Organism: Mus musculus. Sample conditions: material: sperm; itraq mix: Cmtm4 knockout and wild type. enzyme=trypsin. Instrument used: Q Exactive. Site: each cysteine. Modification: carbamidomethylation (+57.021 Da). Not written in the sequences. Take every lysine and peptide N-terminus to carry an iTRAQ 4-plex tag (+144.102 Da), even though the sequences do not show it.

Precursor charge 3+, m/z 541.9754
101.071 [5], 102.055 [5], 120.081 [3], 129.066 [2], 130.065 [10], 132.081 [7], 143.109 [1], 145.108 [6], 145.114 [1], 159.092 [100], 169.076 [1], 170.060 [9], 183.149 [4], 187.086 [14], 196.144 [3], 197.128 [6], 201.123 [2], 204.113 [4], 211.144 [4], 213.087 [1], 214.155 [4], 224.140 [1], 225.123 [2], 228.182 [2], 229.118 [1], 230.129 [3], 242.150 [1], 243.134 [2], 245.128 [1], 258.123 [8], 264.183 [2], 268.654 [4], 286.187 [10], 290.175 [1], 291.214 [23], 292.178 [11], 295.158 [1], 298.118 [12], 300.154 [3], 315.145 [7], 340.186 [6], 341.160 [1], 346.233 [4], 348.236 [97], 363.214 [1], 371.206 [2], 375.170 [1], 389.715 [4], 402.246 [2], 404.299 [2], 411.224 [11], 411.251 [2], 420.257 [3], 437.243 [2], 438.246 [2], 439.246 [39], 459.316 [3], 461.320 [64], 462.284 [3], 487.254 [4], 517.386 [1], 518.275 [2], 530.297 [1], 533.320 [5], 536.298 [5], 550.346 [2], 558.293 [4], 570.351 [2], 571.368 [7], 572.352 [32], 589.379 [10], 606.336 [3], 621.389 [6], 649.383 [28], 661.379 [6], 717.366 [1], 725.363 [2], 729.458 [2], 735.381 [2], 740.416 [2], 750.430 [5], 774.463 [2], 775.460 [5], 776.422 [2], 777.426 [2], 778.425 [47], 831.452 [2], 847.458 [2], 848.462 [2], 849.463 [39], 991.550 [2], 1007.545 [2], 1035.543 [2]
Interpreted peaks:
- 101.071: Imm-Q
- 102.055: Imm-E
- 120.081: Imm-F
- 145.108: whole tag
- 159.092: Imm-W
- 183.149: int(PL-CO)
- 211.144: int(PL)
- 214.155: int(QI-CO)
- 225.123: int(LE-H2O)
- 230.129: int(AW-CO)
- 242.150: int(QI)
- 243.134: int(LE)
- 245.128: int(FP)
- 258.123: int(AW)
- 264.183: a(1)
- 291.214: y(1)
- 292.178: b(1)
- 315.145: int(WQ)
- 340.186: int(PLE)
- 348.236: y(2)
- 411.224: int(PLEA)
- 411.251: a(2)
- 439.246: b(2)
- 461.320: y(3)
- 487.254: int(FPLE)
- 536.298: b(3)
- 571.368: y(4)-H2O
- 572.352: y(4)-NH3
- 589.379: y(4)
- 621.389: a(4)
- 649.383: b(4)
- 725.363: int(PLEAWQ)
- 750.430: a(5)
- 775.460: y(5)
- 778.425: b(5)
- 831.452: b(6)-H2O
- 849.463: b(6)
- 1007.545: a(7)
- 1035.543: b(7)
Assignment: FFPLEAWQIGK (near certain)
Formula: C75[13C]6H118N16[15N]2O17; Calculated monoisotopic mass: 1622.9064 Da; Precursor mass error: -1.3 ppm; Intensity explained: 78%; Bonds covered: 10 of 10; Stretches of unproven order: none